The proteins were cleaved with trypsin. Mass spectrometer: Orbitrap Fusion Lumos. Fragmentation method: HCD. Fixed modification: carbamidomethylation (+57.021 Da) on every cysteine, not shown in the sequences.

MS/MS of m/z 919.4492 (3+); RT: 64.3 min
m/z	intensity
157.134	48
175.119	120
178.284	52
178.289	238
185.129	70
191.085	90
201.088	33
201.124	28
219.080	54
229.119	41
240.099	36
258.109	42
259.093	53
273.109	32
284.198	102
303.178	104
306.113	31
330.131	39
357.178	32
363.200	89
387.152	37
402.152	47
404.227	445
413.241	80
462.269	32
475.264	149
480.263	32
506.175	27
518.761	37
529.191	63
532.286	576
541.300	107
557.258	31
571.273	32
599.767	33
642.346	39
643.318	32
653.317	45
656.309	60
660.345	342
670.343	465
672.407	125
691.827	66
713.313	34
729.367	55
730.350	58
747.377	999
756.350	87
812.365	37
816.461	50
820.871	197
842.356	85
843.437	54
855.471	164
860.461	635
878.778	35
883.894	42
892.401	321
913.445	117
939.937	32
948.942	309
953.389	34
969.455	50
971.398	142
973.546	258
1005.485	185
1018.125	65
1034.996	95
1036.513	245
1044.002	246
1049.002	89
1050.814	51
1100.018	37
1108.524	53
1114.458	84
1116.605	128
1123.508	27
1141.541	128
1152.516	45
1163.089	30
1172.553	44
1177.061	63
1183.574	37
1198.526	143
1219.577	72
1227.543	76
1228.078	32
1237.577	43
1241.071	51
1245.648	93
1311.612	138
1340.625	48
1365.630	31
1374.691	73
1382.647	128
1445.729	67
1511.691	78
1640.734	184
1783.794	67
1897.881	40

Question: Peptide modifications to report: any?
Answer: Yes. Modification list: methylation on E16.

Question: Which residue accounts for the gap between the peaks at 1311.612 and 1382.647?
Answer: The spacing comes out at 71.035. That corresponds to alanine (A), residue mass 71.037.

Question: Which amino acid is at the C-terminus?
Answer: R, arginine.

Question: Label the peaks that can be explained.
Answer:
* 175.119 = y1 +R
* 303.178 = y2 +Q
* 404.227 = y3 +T
* 475.264 = y4 +A
* 532.286 = y5 +G
* 660.345 = y6 +Q
* 747.377 = y7 +S
* 860.461 = y8 +L
* 973.546 = y9 +L
* 1116.605 = y10 +E[+14.0157]
* 1245.648 = y11 +E
* 1374.691 = y12 +E
* 1445.729 = y13 +A
* 1044.002 = y19^2+
* 1108.524 = y20^2+ +E
* 1172.553 = y21^2+ +Q
* 185.129 = b2 +AL
* 284.198 = b3 +V
* 413.241 = b4 +E
* 541.300 = b5 +Q
* 670.343 = b6 +E
* 969.455 = b9 +PSD
* 1198.526 = b11 +ND
* 1311.612 = b12 +L
* 1382.647 = b13 +A
* 1511.691 = b14 +E
* 1640.734 = b15 +E
* 1783.794 = b16 +E[+14.0157]
* 643.318 = y6-NH3
* 729.367 = y7-H2O
* 730.350 = y7-NH3
* 843.437 = y8-NH3
* 1034.996 = y19-H2O^2+
* 1100.018 = y20-NH3^2+
* 1228.078 = y22-H2O^2+
* 653.317 = b6-NH3
* 1365.630 = b13-NH3
* 157.134 = a2
* 642.346 = a6
* 913.445 = prec-H2O^3+
* 201.088 = int(AE)
* 201.124 = int(LS)
* 229.119 = int(VE)
* 240.099 = int(EQ-H2O)
* 258.109 = int(EQ)
* 259.093 = int(EE)
* 273.109 = int(EE[+14.0157])
* 330.131 = int(AEE)
* 357.178 = int(VEQ)
* 387.152 = int(EQE)
* 402.152 = int(EEE[+14.0157])
* 529.191 = int(PSDND)

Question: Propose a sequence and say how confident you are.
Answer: ALVEQEPSDNDLAEEE[+14.0157]LLSQGATQR (prob. 0.90)